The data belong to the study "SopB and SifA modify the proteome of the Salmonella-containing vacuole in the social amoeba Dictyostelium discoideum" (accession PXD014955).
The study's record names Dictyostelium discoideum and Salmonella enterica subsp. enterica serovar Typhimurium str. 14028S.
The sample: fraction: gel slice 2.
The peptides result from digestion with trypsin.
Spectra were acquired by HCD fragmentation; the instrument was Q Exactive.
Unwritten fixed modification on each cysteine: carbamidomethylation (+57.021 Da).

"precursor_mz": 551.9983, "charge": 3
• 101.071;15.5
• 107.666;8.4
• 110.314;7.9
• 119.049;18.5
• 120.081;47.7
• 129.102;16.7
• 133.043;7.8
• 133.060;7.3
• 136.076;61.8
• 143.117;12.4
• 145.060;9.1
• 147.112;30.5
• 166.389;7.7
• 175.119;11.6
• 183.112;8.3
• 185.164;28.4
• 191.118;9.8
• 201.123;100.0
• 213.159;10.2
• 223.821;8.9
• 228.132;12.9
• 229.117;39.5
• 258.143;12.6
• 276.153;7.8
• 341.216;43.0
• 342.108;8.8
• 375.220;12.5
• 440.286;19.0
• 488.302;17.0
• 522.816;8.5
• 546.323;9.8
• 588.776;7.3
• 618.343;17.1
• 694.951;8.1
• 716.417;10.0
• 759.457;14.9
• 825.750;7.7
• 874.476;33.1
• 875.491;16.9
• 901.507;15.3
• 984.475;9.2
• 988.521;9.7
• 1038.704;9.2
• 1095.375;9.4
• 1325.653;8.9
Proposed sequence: IVQVLLSGQDILVEK
Certainty: near certain, 99%
Competing matches: n/a
Elemental formula: C75H132N18O23 | Precursor mass error: +1.1 ppm | Matched intensity: 32% | Bond coverage: 10 of 14 | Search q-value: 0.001 | Species: Dictyostelium discoideum
Labelled peaks:
147.112  y1+
276.153  y2+
375.220  y3+
488.302  y4+
716.417  y6+
901.507  y8+
988.521  y9+
213.159  b2+
341.216  b3+
440.286  b4+
129.102  y1-H2O+
258.143  y2-H2O+
185.164  a2+
546.323  parent-NH3+++
101.071  imm. Q